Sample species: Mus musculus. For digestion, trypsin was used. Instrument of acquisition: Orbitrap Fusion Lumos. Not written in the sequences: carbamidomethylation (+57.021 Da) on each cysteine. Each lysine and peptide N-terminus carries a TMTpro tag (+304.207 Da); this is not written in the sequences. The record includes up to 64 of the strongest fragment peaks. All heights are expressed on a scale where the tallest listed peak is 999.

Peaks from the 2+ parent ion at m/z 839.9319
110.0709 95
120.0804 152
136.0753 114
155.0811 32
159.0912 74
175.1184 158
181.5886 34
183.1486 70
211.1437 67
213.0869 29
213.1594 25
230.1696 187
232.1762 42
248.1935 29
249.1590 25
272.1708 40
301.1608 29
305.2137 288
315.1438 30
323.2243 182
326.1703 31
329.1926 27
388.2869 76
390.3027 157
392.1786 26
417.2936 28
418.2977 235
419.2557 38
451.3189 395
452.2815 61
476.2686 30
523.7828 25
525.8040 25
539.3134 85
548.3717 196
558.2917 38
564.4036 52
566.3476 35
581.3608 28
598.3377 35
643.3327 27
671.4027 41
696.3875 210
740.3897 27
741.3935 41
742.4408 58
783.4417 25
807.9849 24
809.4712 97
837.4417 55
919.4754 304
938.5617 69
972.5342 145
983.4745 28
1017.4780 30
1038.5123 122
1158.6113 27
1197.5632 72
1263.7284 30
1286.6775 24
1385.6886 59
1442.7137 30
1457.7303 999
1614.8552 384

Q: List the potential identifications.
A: LYDLYWQAM(ox)R - near certain

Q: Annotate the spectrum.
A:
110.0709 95 n/a
120.0804 152 n/a
136.0753 114 imm. Y
155.0811 32 n/a
159.0912 74 imm. W
175.1184 158 y1
181.5886 34 n/a
183.1486 70 n/a
211.1437 67 n/a
213.0869 29 n/a
213.1594 25 n/a
230.1696 187 n/a
232.1762 42 n/a
248.1935 29 n/a
249.1590 25 n/a
272.1708 40 n/a
301.1608 29 n/a
305.2137 288 whole tag
315.1438 30 n/a
323.2243 182 n/a
326.1703 31 n/a
329.1926 27 y3-CH4SO
388.2869 76 n/a
390.3027 157 a1
392.1786 26 YDL internal
417.2936 28 n/a
418.2977 235 b1
419.2557 38 n/a
451.3189 395 n/a
452.2815 61 n/a
476.2686 30 n/a
523.7828 25 n/a
525.8040 25 n/a
539.3134 85 n/a
548.3717 196 n/a
558.2917 38 n/a
564.4036 52 n/a
566.3476 35 n/a
581.3608 28 b2
598.3377 35 n/a
643.3327 27 y5-CH4SO
671.4027 41 n/a
696.3875 210 b3
740.3897 27 n/a
741.3935 41 n/a
742.4408 58 n/a
783.4417 25 n/a
807.9849 24 n/a
809.4712 97 b4
837.4417 55 n/a
919.4754 304 y7-CH4SO
938.5617 69 n/a
972.5342 145 b5
983.4745 28 y7
1017.4780 30 n/a
1038.5123 122 n/a
1158.6113 27 b6
1197.5632 72 y9-CH4SO
1263.7284 30 n/a
1286.6775 24 b7
1385.6886 59 n/a
1442.7137 30 n/a
1457.7303 999 n/a
1614.8552 384 n/a

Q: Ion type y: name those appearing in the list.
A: y1 and y7.

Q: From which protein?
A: Myb-binding protein 1A (Mybbp1a, Q7TPV4), residues 1132 to 1141.

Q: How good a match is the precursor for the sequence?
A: We calculate m/z 839.9328, so the error is -1.0 ppm.

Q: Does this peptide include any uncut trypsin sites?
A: Missed sites: 0.